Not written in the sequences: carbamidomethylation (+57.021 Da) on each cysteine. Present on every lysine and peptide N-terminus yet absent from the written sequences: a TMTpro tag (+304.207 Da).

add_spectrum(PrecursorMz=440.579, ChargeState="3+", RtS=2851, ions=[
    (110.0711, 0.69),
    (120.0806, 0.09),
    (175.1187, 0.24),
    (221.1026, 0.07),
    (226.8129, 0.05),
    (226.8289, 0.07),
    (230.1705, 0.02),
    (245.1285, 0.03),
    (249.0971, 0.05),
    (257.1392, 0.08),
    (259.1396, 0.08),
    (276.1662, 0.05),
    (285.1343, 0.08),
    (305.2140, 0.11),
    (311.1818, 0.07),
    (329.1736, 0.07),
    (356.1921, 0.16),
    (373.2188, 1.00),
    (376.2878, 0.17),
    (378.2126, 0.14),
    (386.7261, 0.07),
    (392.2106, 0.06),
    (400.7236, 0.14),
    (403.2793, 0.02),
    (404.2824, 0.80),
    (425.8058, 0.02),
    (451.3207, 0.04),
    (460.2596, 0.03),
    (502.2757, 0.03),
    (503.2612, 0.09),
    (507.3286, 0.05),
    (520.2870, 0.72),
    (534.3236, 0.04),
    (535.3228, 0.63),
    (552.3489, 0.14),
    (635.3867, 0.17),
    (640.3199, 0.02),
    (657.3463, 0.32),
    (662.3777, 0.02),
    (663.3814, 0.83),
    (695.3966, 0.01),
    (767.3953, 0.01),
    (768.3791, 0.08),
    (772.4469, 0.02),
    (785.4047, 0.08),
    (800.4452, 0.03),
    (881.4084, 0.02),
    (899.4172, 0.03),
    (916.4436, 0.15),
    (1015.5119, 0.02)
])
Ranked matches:
- VMQHFPTR: very high, 99%
Modifications: only the fixed ones; Observed mass: 1318.715 Da
Fragment matches:
175.1187 y1
276.1662 y2
373.2188 y3
520.2870 y4
657.3463 y5
329.1736 y5 2+
785.4047 y6
916.4436 y7
404.2824 b1
535.3228 b2
663.3814 b3
800.4452 b4
400.7236 b4 2+
259.1396 y2-NH3
356.1921 y3-NH3
502.2757 y4-H2O
503.2612 y4-NH3
640.3199 y5-NH3
767.3953 y6-H2O
768.3791 y6-NH3
899.4172 y7-NH3
392.2106 b4-NH3 2+
376.2878 a1
507.3286 a2
635.3867 a3
772.4469 a4
245.1285 internal FP
257.1392 internal HF-CO
285.1343 internal HF
110.0711 Imm-H
120.0806 Imm-F
305.2140 tag ion

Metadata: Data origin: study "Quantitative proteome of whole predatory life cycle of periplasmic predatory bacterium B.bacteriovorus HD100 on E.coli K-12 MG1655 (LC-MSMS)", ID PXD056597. The material is from Bdellovibrio bacteriovorus HD100. Enzymatic digestion was performed using trypsin. The mass spectrometer used for acquisition was Orbitrap Fusion Lumos.